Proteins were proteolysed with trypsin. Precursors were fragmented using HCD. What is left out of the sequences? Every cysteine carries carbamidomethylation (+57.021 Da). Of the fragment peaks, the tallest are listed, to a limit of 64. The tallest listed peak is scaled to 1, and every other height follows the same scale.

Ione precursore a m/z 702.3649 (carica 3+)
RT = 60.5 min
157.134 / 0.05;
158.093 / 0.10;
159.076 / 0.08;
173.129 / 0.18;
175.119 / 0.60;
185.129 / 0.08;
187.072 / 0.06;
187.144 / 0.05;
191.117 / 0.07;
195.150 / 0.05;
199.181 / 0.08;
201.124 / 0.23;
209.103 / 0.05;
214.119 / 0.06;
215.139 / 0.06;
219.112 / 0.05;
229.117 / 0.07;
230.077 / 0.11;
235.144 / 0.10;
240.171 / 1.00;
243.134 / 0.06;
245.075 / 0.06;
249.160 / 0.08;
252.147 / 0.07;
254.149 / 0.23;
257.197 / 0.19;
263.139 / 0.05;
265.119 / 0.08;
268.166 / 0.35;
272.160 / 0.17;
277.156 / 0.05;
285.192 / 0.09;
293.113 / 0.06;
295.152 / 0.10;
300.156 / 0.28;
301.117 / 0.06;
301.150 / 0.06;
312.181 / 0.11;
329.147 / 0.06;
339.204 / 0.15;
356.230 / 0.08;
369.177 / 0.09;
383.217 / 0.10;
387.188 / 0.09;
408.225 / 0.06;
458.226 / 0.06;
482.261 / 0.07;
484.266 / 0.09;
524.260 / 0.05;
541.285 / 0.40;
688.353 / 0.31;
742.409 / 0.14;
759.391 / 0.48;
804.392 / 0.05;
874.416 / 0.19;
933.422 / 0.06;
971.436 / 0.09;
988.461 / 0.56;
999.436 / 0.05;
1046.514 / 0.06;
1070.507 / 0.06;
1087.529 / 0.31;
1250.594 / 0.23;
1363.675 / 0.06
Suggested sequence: [Carbamyl]-KLASLADLYVNDAFGTAHR
ID confidence: more likely than not, 80%
Other possibilities: K[Carbamyl]LASLADLYVNDAFGTAHR [less likely, 10%]
Fragment matches under the best match:
157.134	int. LA-CO
158.093	y1-NH3
159.076	int. AS
173.129	int. SL-CO
175.119	y1
185.129	int. LA
187.072	int. AD
191.117	int. AF-CO
201.124	int. SL
209.103	int. AH
214.119	int. VN
219.112	int. AF
229.117	int. DL
230.077	int. ND
235.144	int. YV-CO
249.160	int. LY-CO
254.149	int. LAS-H2O
257.197	a2
263.139	int. YV
268.166	b2-NH3
272.160	int. LAS
277.156	int. LY
285.192	b2
295.152	y2-NH3
300.156	int. LAD
301.117	int. NDA
312.181	y2
329.147	int. VND
339.204	b3-NH3
356.230	b3
383.217	y3
387.188	int. SLAD
484.266	y4
524.260	y5-NH3
541.285	y5
688.353	y6
742.409	b7
759.391	y7
874.416	y8
971.436	y9-NH3
988.461	y9
1070.507	y10-NH3
1087.529	y10
1250.594	y11
1363.675	y12